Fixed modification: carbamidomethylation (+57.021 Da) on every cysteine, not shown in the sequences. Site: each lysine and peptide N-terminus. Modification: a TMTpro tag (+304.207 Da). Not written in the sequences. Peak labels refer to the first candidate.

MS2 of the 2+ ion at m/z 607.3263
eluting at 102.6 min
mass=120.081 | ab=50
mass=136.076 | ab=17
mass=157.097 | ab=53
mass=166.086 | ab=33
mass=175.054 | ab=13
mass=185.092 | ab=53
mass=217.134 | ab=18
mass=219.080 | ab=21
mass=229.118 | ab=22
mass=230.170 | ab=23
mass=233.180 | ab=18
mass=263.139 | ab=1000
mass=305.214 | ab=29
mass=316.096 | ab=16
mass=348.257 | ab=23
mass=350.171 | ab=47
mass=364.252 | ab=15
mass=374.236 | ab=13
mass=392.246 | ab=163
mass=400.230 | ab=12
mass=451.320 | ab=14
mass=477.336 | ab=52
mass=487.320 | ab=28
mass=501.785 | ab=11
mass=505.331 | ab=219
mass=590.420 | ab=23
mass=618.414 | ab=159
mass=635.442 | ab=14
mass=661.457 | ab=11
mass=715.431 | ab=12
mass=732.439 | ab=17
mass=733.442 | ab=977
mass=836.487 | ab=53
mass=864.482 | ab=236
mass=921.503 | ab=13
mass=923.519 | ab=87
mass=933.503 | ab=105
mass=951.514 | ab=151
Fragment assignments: F immonium = 120.081, int(SP-CO) = 157.097, y(1) = 166.086, int(SP) = 185.092, int(MS) = 219.080, int(LD) = 229.118, y(2) = 263.139, whole tag = 305.214, y(3) = 350.171, a(1) = 364.252, b(1) = 392.246, a(2) = 477.336, b(2)-H2O = 487.320, b(2) = 505.331, a(3) = 590.420, b(3) = 618.414, b(4)-H2O = 715.431, b(4) = 733.442, a(5) = 836.487, b(5) = 864.482, a(6) = 923.519, b(6)-H2O = 933.503, b(6) = 951.514
Rank 1: SILDMSPF 99%
Modified residues: only the fixed ones
Formula: C49[13C]7H89N9[15N]2O16S
Calculated mass: 1212.6385 Da
Mass error: -0.4 ppm
Explained intensity: 94%
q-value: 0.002
Species: Rattus norvegicus
Measured neutral mass: 1212.638 Da
Cleavage: one end was not made by the enzyme
Stretches of unproven order: none

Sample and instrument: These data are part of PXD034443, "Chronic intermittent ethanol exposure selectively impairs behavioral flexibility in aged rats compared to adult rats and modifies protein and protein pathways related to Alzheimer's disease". Sample species: Rattus norvegicus. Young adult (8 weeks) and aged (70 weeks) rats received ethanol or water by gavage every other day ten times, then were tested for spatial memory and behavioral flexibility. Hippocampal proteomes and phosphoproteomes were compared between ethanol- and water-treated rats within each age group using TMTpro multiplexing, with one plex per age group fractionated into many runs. Conditions of this sample: material: hippocampus; time: aged (70 weeks old at start); tmt mix: ethanol gavage and water gavage rats; fraction: 8. The enzyme used for digestion was trypsin. Spectra were acquired on Q Exactive HF.